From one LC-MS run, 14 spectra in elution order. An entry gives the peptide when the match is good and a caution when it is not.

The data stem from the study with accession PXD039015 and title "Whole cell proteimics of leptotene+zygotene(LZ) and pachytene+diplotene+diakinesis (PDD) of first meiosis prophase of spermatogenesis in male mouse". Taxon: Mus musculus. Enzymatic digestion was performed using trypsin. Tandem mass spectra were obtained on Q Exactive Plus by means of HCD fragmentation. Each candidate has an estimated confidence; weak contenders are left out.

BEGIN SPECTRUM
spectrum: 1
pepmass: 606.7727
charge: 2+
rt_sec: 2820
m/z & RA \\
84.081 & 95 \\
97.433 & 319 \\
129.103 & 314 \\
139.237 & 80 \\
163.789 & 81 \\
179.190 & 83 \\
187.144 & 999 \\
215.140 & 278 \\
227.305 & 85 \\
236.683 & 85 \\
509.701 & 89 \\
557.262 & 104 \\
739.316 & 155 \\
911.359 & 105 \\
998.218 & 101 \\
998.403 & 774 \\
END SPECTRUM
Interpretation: TLSGDSSSDSTR
Probability correct: 90%
Mass error: +3.5 ppm; Bonds covered: 3 of 11; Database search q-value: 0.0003
Assignments:
m/z 187.144: a2
m/z 215.140: b2
m/z 739.316: y7
m/z 911.359: y9
m/z 998.403: y10

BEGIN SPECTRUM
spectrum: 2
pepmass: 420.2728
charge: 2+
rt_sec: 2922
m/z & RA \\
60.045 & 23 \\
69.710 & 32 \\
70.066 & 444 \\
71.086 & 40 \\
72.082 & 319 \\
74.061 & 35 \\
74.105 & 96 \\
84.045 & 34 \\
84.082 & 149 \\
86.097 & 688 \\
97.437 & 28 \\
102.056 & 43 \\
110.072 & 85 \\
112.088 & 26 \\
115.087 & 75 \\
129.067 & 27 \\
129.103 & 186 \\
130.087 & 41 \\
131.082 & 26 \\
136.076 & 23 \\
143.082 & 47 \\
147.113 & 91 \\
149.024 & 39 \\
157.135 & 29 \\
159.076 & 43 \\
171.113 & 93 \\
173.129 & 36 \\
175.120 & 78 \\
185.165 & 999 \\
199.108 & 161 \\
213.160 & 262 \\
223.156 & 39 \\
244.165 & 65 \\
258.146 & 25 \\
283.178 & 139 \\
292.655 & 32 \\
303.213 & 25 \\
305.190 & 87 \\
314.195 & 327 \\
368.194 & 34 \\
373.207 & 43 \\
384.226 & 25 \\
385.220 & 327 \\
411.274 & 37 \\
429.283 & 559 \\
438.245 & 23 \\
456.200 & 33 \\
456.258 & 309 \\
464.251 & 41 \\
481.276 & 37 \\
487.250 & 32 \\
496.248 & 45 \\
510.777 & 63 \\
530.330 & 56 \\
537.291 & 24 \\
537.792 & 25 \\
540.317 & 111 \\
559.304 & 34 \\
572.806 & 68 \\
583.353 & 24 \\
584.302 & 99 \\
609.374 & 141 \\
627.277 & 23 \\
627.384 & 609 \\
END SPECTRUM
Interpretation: VIPTPGKK
Probability correct: 60%
Assignments:
m/z 70.066: imm. P
m/z 72.082: imm. V
m/z 74.061: imm. T
m/z 84.082: imm. K-NH3
m/z 86.097: imm. L/I
m/z 129.103: y1-H2O
m/z 130.087: y1-NH3
m/z 147.113: y1
m/z 171.113: int. PT-CO
m/z 185.165: a2
m/z 199.108: int. PT
m/z 213.160: b2
m/z 283.178: int. PGK
m/z 305.190: y6-H2O(2+)
m/z 314.195: y6(2+)
m/z 384.226: int. TPGK
m/z 411.274: y4-H2O
m/z 429.283: y4
m/z 481.276: int. PTPGK
m/z 530.330: y5
m/z 609.374: y6-H2O
m/z 627.384: y6

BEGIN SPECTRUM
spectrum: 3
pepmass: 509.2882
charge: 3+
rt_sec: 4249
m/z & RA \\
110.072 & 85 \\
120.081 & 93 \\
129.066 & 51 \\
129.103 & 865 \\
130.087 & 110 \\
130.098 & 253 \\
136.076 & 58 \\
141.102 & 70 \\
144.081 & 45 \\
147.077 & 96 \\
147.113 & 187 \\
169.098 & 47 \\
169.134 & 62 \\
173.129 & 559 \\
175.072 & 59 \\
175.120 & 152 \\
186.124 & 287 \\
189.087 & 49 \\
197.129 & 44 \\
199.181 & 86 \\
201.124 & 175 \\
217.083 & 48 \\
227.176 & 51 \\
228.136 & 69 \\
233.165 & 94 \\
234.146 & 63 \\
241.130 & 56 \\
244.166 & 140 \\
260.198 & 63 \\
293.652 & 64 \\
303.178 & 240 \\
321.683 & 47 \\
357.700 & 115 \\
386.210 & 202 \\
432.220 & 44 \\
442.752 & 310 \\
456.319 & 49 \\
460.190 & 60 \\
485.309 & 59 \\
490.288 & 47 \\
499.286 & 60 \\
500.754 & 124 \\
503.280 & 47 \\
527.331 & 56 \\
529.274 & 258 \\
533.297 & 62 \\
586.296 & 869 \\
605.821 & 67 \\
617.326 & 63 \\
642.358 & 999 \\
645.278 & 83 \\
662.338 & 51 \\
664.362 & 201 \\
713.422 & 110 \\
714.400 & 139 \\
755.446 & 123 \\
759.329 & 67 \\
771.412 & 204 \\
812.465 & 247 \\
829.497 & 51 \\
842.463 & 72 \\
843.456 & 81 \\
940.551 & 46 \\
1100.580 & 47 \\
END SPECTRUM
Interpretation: TRLGVDIGKGPEQR
Probability correct: 99%
Mass error: +3.6 ppm; Bonds covered: 10 of 13; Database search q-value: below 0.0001
Assignments:
m/z 175.120: y1
m/z 186.124: b3(2+)
m/z 241.130: b2-NH3
m/z 293.652: y5(2+)
m/z 303.178: y2
m/z 321.683: b6(2+)
m/z 357.700: y6(2+)
m/z 386.210: y7(2+)
m/z 432.220: y3
m/z 442.752: y8(2+)
m/z 490.288: b10-H2O(2+)
m/z 503.280: precursor-H2O(3+)
m/z 527.331: b5
m/z 529.274: y4
m/z 586.296: y5
m/z 642.358: b6
m/z 755.446: b7
m/z 771.412: y7
m/z 812.465: b8
m/z 940.551: b9

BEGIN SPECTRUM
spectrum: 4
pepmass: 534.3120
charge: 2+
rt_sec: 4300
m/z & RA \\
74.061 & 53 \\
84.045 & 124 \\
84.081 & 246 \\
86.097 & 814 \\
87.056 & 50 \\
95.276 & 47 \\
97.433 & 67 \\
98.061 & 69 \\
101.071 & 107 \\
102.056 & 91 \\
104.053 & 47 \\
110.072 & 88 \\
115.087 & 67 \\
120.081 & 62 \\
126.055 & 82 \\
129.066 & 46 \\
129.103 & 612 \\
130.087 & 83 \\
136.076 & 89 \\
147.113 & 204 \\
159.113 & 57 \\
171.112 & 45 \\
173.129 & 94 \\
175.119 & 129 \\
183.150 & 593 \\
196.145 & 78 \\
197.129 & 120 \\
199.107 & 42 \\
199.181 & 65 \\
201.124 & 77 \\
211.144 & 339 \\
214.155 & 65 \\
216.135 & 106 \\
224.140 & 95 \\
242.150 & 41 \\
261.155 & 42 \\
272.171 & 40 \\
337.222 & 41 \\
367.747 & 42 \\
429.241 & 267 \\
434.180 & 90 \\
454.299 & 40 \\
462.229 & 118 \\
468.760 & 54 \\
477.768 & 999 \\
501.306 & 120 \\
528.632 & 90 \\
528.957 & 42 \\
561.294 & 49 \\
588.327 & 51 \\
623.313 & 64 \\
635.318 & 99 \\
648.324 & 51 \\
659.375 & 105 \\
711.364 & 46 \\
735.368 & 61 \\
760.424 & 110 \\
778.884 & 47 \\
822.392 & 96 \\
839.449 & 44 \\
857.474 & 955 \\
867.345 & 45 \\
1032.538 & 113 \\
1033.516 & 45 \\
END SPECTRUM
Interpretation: LPPTASPVSAK
Probability correct: 99%
Mass error: +6.7 ppm; Bonds covered: 6 of 10; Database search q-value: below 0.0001
Assignments:
m/z 74.061: imm. T
m/z 84.081: imm. K-NH3
m/z 86.097: imm. L/I
m/z 129.103: y1-H2O
m/z 130.087: y1-NH3
m/z 147.113: y1
m/z 171.112: int. PT-CO
m/z 183.150: a2
m/z 197.129: int. PV
m/z 199.107: int. PT
m/z 201.124: y2-NH3
m/z 211.144: b2
m/z 242.150: y5-H2O(2+)
m/z 429.241: y9(2+)
m/z 468.760: y10-H2O(2+)
m/z 477.768: y10(2+)
m/z 501.306: y5
m/z 659.375: y7
m/z 760.424: y8
m/z 857.474: y9

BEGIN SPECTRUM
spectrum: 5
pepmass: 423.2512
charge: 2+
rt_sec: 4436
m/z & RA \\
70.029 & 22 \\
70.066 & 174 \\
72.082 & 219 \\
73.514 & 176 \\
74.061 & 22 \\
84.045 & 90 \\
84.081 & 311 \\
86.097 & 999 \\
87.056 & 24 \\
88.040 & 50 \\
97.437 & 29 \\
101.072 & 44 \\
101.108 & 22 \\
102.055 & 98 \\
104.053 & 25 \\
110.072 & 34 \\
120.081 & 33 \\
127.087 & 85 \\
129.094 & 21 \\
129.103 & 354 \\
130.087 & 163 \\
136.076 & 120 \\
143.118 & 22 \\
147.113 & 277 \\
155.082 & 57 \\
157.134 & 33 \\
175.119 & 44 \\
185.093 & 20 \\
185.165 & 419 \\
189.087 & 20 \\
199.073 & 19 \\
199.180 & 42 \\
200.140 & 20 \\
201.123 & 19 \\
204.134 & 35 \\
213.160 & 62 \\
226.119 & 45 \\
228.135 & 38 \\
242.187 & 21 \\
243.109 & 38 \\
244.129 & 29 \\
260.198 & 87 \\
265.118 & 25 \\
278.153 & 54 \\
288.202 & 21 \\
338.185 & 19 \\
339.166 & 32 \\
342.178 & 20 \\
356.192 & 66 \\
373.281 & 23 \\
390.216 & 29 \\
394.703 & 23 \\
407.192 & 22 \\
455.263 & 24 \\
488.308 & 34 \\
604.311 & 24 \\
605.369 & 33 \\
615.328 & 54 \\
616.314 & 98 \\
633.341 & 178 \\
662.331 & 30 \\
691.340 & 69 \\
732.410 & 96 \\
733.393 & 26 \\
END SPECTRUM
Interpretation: LVQNIMK
Probability correct: 99%
Mass error: +4.5 ppm; Bonds covered: 5 of 6; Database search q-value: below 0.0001
Assignments:
m/z 72.082: imm. V
m/z 84.045: imm. Q-NH3
m/z 84.081: imm. K-NH3
m/z 86.097: imm. L/I
m/z 87.056: imm. N
m/z 101.072: imm. Q
m/z 101.108: imm. K
m/z 104.053: imm. M
m/z 129.103: y1-H2O
m/z 130.087: y1-NH3
m/z 147.113: y1
m/z 185.165: a2
m/z 200.140: int. VQ-CO
m/z 213.160: b2
m/z 228.135: int. VQ
m/z 243.109: int. QN
m/z 278.153: y2
m/z 342.178: int. VQN
m/z 356.192: int. QNI
m/z 455.263: b4
m/z 616.314: y5-NH3
m/z 633.341: y5
m/z 732.410: y6

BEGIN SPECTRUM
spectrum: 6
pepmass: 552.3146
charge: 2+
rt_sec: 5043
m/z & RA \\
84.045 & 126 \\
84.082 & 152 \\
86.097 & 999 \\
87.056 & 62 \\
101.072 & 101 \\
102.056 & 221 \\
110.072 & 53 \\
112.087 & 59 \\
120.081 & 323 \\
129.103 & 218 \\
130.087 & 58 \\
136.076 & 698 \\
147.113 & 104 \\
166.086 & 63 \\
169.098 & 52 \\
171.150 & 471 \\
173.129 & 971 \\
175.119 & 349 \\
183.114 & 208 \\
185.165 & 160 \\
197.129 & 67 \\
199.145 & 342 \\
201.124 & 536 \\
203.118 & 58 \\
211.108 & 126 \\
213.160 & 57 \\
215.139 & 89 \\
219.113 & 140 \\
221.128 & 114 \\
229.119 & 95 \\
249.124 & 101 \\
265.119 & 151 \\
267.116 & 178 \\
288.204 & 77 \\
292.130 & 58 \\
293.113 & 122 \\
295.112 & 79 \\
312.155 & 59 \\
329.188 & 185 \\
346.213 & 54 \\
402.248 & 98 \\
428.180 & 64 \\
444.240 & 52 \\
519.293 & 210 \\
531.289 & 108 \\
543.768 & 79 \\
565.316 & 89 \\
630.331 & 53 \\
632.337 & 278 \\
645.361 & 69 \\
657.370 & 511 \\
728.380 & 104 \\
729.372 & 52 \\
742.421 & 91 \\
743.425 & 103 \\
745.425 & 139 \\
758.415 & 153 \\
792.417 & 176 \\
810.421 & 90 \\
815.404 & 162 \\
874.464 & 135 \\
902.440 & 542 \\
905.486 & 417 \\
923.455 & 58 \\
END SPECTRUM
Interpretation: VVFTPGQVTR
Probability correct: 90%
Mass error: +1.0 ppm; Bonds covered: 4 of 9; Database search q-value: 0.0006
Assignments:
m/z 84.045: imm. Q-NH3
m/z 101.072: imm. Q
m/z 112.087: imm. R-NH3
m/z 120.081: imm. F
m/z 171.150: a2
m/z 175.119: y1
m/z 199.145: b2
m/z 329.188: y6(2+)
m/z 346.213: b3
m/z 444.240: y8-H2O(2+)
m/z 657.370: y6
m/z 758.415: y7
m/z 905.486: y8

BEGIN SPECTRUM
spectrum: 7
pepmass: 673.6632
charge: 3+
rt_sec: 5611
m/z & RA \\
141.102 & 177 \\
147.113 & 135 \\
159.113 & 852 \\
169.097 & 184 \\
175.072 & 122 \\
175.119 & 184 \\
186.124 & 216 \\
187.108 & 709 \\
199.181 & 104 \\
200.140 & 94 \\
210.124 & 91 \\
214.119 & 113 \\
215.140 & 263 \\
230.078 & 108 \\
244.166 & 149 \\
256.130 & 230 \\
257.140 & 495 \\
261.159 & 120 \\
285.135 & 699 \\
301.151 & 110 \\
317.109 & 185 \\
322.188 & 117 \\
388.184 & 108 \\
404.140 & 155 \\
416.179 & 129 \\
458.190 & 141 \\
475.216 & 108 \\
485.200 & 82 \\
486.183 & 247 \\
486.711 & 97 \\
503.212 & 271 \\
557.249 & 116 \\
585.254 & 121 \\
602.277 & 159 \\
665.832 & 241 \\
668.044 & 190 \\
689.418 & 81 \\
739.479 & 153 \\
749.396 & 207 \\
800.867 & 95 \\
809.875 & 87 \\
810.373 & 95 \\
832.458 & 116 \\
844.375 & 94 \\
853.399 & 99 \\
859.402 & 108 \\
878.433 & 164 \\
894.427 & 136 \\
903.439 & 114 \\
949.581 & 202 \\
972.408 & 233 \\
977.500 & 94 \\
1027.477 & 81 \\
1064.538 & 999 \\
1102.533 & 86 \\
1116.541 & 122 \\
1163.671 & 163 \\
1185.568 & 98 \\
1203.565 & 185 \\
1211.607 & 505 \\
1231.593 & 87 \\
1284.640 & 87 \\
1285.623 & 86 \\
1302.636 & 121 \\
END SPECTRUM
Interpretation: VSSDNVADLHDKYSSVSVP
Probability correct: 90%
Mass error: +4.2 ppm; Bonds covered: 6 of 18; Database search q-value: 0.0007
Assignments:
m/z 159.113: a2
m/z 169.097: b2-H2O
m/z 187.108: b2
m/z 215.140: y2
m/z 256.130: b3-H2O
m/z 317.109: int. SDN
m/z 404.140: int. SSDN
m/z 416.179: int. SDNV
m/z 475.216: a5
m/z 485.200: b5-H2O
m/z 486.183: b5-NH3
m/z 503.212: b5
m/z 585.254: b6-NH3
m/z 602.277: b6
m/z 800.867: b15-H2O(2+)
m/z 809.875: b15(2+)
m/z 810.373: b15(2+) 13C
m/z 859.402: b16(2+)

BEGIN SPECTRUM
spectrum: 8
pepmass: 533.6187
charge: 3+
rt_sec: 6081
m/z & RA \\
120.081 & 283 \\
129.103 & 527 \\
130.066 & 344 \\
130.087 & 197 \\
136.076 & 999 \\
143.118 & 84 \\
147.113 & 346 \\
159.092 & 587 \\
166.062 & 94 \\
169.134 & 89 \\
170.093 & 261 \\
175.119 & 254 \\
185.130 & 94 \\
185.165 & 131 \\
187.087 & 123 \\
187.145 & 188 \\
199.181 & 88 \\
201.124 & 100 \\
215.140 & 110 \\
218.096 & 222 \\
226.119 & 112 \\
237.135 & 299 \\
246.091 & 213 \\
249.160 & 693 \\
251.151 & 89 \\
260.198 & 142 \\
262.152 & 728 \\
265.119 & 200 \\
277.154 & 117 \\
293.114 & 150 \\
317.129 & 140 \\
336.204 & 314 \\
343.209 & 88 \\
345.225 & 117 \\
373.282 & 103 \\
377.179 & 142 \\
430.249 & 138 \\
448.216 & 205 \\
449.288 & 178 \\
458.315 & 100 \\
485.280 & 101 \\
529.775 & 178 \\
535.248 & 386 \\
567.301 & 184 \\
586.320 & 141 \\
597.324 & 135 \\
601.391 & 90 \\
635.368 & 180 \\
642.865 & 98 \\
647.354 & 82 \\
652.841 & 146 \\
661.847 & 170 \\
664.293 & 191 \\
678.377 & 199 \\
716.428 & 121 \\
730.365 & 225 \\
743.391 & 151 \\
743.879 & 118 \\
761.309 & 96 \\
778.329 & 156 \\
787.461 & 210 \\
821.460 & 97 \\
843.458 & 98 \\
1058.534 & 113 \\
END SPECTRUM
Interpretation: LYEYDKADLDLIK
Probability correct: 99%
Mass error: +6.5 ppm; Bonds covered: 8 of 12; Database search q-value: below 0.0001
Assignments:
m/z 129.103: y1-H2O
m/z 130.087: y1-NH3
m/z 136.076: imm. Y
m/z 147.113: y1
m/z 187.145: y3(2+)
m/z 249.160: a2
m/z 260.198: y2
m/z 277.154: b2
m/z 373.282: y3
m/z 597.324: y10(2+)
m/z 601.391: y5
m/z 652.841: y11-H2O(2+)
m/z 661.847: y11(2+)
m/z 716.428: y6
m/z 787.461: y7
Apparently also in the isolation window: VHVLWWNESADSR, 3+, precursor 533.60. Ions: y1 175.119, b2 237.135, y2 262.152, b3 336.204, y3 377.179, y4 448.216, b4 449.288, y5 535.248, b5 635.368, y6 664.293

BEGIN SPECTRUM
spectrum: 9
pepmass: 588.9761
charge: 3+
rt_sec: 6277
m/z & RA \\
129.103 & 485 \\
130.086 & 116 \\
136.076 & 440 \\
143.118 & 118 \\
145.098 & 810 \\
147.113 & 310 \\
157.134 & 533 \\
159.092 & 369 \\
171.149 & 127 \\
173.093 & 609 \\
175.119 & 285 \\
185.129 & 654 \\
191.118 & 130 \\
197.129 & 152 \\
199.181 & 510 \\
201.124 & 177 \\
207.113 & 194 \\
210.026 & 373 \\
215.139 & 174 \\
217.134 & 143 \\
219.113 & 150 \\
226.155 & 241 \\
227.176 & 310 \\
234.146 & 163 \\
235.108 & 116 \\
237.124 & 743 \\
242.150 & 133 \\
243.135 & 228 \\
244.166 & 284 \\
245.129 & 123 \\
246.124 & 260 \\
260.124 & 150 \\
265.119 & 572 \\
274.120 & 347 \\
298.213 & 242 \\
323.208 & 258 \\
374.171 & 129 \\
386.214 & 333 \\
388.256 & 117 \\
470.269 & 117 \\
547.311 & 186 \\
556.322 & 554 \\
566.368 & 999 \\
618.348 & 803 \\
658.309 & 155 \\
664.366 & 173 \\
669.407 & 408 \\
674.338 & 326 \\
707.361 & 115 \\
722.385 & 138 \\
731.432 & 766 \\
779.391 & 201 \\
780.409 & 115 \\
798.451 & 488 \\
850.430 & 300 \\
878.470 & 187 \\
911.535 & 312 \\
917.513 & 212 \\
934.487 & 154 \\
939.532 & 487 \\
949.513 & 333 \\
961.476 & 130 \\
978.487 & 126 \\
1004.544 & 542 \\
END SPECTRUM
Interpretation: TSKEDLLQADFEGALK
Probability correct: 90%
Mass error: +7.0 ppm; Bonds covered: 8 of 15; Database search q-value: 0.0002
Assignments:
m/z 129.103: y1-H2O
m/z 130.086: y1-NH3
m/z 147.113: y1
m/z 159.092: b3(2+)
m/z 388.256: y4
m/z 664.366: y6
m/z 674.338: b6
m/z 779.391: y7
m/z 780.409: y14-NH3(2+)
m/z 850.430: y8
m/z 961.476: y9-NH3
m/z 978.487: y9

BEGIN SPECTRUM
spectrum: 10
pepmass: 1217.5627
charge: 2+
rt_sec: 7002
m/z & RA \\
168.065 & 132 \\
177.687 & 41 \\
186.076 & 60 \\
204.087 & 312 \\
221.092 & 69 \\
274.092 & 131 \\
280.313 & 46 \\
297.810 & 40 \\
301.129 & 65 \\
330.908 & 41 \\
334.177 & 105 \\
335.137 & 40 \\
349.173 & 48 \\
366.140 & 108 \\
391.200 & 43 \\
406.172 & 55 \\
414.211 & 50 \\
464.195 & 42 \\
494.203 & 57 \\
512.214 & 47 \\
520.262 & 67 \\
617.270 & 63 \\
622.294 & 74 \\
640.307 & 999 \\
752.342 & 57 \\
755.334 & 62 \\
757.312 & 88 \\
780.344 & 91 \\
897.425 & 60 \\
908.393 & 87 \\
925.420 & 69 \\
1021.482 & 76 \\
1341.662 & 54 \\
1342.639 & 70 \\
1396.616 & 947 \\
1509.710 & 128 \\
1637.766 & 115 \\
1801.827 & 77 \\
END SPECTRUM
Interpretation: GYIWNYGAIPQTWEDPGHSDK
Probability correct: 90%
Mass error: +3.4 ppm; Bonds covered: 9 of 20; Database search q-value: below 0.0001
Assignments:
m/z 221.092: b2
m/z 301.129: int. WN
m/z 334.177: b3
m/z 335.137: int. NYG
m/z 349.173: y3
m/z 406.172: int. NYGA
m/z 414.211: int. IWN
m/z 464.195: int. WNY
m/z 494.203: int. PGHSD
m/z 520.262: b4
m/z 617.270: b5-NH3
m/z 622.294: y6-H2O
m/z 640.307: y6
m/z 755.334: y7
m/z 757.312: int. PQTWED
m/z 780.344: b6-NH3
m/z 897.425: a8
m/z 908.393: b8-NH3
m/z 925.420: b8
m/z 1021.482: b9-NH3
m/z 1396.616: y12
m/z 1509.710: y13
m/z 1637.766: y15

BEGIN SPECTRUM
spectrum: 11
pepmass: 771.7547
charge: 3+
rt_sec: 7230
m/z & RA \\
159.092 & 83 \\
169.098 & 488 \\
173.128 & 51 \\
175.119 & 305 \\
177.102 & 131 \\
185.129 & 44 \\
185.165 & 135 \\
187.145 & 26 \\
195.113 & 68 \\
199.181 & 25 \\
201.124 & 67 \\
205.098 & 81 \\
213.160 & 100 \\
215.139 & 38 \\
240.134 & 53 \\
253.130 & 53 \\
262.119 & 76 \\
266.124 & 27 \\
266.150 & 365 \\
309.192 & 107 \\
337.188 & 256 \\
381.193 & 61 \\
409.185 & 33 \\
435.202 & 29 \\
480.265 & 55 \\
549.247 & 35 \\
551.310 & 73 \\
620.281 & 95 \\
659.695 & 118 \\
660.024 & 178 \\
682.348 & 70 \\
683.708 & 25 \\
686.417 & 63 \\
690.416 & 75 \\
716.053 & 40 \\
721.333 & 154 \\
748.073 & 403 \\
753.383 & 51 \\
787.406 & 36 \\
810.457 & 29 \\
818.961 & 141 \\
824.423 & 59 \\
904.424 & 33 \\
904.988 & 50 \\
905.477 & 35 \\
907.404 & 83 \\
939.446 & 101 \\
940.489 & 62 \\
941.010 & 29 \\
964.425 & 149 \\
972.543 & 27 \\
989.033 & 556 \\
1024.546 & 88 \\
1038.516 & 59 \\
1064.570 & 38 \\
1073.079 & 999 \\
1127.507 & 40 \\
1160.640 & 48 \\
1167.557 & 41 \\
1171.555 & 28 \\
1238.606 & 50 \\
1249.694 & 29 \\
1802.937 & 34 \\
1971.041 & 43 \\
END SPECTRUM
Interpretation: APPAPAGDQELPLRLPFPVGDR
Probability correct: 90%
Mass error: +6.3 ppm; Bonds covered: 9 of 21; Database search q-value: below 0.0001
Assignments:
m/z 169.098: b2
m/z 175.119: y1
m/z 195.113: int. PP
m/z 240.134: int. APA
m/z 266.150: b3
m/z 309.192: a4
m/z 337.188: b4
m/z 690.416: y12(2+)
m/z 748.073: y21(3+)
m/z 787.406: y7
m/z 810.457: y14-NH3(2+)
m/z 818.961: y14(2+)
m/z 904.988: y16(2+)
m/z 989.033: y18(2+)
m/z 1024.546: y19(2+)
m/z 1064.570: y20-NH3(2+)
m/z 1073.079: y20(2+)

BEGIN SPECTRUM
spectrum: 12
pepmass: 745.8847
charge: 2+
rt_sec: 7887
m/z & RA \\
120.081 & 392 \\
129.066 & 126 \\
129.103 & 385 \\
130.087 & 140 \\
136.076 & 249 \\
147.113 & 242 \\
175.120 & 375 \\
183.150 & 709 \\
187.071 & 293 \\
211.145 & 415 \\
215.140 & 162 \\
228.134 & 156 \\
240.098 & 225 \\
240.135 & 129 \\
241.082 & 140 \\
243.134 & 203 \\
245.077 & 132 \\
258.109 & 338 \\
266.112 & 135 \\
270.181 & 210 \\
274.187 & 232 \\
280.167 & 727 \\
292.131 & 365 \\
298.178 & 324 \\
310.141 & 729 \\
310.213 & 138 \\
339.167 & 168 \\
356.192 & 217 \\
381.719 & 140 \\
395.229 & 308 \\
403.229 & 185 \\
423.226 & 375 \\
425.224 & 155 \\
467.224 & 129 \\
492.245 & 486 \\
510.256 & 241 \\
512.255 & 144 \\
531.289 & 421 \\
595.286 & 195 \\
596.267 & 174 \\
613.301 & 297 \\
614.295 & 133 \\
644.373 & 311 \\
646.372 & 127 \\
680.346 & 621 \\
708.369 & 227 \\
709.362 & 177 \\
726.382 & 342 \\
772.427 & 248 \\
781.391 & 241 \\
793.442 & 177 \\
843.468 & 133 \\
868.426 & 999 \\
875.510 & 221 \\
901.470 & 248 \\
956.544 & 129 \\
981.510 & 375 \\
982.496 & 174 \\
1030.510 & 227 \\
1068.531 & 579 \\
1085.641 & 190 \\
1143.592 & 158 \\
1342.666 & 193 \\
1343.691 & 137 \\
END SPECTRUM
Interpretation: (-17.03)-QTPLSLSTPASFMK
Probability correct: 99%
Mass error: +4.1 ppm; Bonds covered: 9 of 13; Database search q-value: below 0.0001
Assignments:
m/z 120.081: imm. F
m/z 129.103: y1-H2O
m/z 130.087: y1-NH3
m/z 147.113: y1
m/z 280.167: int. PLS-H2O
m/z 292.131: b3-H2O
m/z 298.178: int. PLS
m/z 310.141: b3
m/z 395.229: a4
m/z 423.226: b4
m/z 425.224: y3
m/z 492.245: b5-H2O
m/z 510.256: b5
m/z 512.255: y4
m/z 680.346: y6
m/z 781.391: y7
m/z 868.426: y8
m/z 981.510: y9
m/z 1068.531: y10

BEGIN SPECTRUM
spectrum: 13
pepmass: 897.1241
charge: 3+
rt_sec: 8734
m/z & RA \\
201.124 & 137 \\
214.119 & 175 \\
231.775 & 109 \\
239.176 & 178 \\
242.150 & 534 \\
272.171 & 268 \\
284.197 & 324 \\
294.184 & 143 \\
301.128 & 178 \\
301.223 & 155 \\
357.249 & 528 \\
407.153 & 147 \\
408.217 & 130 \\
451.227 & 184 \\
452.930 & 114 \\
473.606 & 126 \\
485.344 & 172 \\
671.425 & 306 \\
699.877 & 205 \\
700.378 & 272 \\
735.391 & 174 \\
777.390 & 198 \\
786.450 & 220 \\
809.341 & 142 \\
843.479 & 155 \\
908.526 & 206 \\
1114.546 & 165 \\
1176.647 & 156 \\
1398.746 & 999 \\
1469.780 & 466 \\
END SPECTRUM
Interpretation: GILQYDMWNVAPTDLWDWKPLK
Probability correct: 90%
Mass error: +3.5 ppm; Bonds covered: 7 of 21; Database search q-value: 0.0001
Assignments:
m/z 214.119: int. NV
m/z 242.150: int. LQ
m/z 284.197: b3
m/z 301.128: int. WN
m/z 357.249: y3
m/z 407.153: int. QYD
m/z 485.344: y4
m/z 671.425: y5
m/z 699.877: y11(2+)
m/z 700.378: y11(2+) 13C
m/z 735.391: y12(2+)
m/z 786.450: y6
m/z 1398.746: y11
m/z 1469.780: y12

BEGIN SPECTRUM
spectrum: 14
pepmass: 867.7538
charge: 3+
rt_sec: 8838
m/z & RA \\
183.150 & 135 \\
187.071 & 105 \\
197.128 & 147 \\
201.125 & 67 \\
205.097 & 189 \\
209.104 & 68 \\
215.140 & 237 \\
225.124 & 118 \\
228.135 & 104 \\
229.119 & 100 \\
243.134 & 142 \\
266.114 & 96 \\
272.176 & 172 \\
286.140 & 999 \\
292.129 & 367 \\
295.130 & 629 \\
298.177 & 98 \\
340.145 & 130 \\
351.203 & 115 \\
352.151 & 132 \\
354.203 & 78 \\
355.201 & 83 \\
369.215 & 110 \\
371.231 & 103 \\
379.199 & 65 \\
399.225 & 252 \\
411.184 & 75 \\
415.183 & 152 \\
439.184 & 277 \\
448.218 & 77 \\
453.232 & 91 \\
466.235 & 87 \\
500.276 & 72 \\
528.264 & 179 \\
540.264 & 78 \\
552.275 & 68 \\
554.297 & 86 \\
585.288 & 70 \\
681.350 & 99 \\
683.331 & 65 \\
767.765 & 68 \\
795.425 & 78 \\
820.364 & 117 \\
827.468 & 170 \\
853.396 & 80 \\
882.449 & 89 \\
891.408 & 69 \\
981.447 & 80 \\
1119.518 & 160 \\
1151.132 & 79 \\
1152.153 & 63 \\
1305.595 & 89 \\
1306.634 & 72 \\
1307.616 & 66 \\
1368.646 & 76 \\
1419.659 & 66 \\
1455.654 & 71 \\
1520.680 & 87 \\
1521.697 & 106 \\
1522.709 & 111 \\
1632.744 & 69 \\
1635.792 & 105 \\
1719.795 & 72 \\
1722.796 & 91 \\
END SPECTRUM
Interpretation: GVEIEGPLSAQTNWDIAHMISGFE
Probability correct: 99%
Mass error: +6.9 ppm; Bonds covered: 15 of 23; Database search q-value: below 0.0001
Assignments:
m/z 187.071: int. EG
m/z 201.125: int. LS
m/z 205.097: int. GF
m/z 209.104: int. AH
m/z 215.140: int. EI-CO
m/z 225.124: int. EI-H2O
m/z 229.119: int. VE
m/z 243.134: int. EI
m/z 286.140: b3
m/z 292.129: int. SGF
m/z 295.130: y2
m/z 298.177: int. PLS
m/z 340.145: int. AHM
m/z 352.151: y3
m/z 355.201: int. GPLS
m/z 369.215: int. PLSA
m/z 371.231: a4
m/z 399.225: b4
m/z 439.184: y4
m/z 453.232: int. IAHM
m/z 500.276: a5
m/z 528.264: b5
m/z 552.275: y5
m/z 585.288: b6
m/z 795.425: b8
m/z 820.364: y7
m/z 882.449: b9
m/z 891.408: y8
m/z 1119.518: y10
m/z 1305.595: y11
m/z 1520.680: y13
m/z 1719.795: y15